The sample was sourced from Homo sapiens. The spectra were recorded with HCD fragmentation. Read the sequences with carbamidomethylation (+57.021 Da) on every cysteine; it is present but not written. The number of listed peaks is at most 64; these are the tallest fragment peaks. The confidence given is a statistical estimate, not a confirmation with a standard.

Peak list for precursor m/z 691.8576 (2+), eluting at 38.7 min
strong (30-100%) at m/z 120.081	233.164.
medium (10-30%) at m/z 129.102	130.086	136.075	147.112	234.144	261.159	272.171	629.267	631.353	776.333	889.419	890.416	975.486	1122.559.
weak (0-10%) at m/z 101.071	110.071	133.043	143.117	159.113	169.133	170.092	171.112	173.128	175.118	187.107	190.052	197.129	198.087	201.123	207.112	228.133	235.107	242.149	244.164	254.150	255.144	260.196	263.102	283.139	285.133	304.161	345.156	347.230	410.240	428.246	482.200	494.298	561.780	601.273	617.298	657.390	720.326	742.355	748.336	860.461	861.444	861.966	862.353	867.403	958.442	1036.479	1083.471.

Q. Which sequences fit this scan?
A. FLFDTQHFISK - 99%

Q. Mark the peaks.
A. 101.071 (imm. Q) | 110.071 (imm. H) | 120.081 (imm. F) | 129.102 (y1-18) | 130.086 (y1-17) | 147.112 (y1) | 173.128 (int(IS-28)) | 201.123 (int(IS)) | 233.164 (a2) | 234.144 (y2) | 235.107 (int(FD-28)) | 261.159 (b2) | 263.102 (int(FD)) | 285.133 (int(HF)) | 347.230 (y3) | 482.200 (int(DTQH)) | 494.298 (y4) | 561.780 (y9^2) | 631.353 (y5) | 860.461 (y7) | 889.419 (b7) | 890.416 (b7+i) | 975.486 (y8) | 1036.479 (b8) | 1122.559 (y9)

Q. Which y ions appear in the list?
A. y1, y2, y3, y4, y5, y7, y8 and y9.

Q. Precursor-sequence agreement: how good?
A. The calculated m/z comes out at 691.8588, for an error of -1.7 ppm.